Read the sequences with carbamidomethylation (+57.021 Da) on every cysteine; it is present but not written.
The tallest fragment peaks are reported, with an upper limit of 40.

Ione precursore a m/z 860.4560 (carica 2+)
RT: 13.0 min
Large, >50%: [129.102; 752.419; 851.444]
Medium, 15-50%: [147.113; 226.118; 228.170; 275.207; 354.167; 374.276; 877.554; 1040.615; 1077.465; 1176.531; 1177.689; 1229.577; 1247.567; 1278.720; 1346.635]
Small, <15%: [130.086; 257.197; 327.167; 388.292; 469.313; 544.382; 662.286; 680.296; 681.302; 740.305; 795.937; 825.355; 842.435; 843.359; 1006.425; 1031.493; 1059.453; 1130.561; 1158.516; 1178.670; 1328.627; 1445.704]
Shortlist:
#1 ESPQTHYYAVAVVKK: 0.99
Formula: C79H122N20O23; Share of listed intensity explained: 80%; Residues the ladder does not order: P3-Q4, T5-H6
Interpreted peaks:
  129.102 y1-H2O
  130.086 y1-NH3
  147.113 y1
  226.118 int PQ
  228.170 int VK
  257.197 y2-H2O
  275.207 y2
  327.167 int PQT
  374.276 y3
  544.382 y5
  662.286 b6-H2O
  680.296 b6
  752.419 y13^2+
  795.937 y14^2+
  825.355 b7-H2O
  843.359 b7
  851.444 parent-H2O^2+
  877.554 y8
  1006.425 b8
  1040.615 y9
  1059.453 b9-H2O
  1077.465 b9
  1158.516 b10-H2O
  1176.531 b10
  1247.567 b11
  1278.720 y11
  1328.627 b12-H2O
  1346.635 b12
  1445.704 b13

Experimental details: The proteins had been digested by trypsin. For these measurements the instrument was Orbitrap Exploris 480.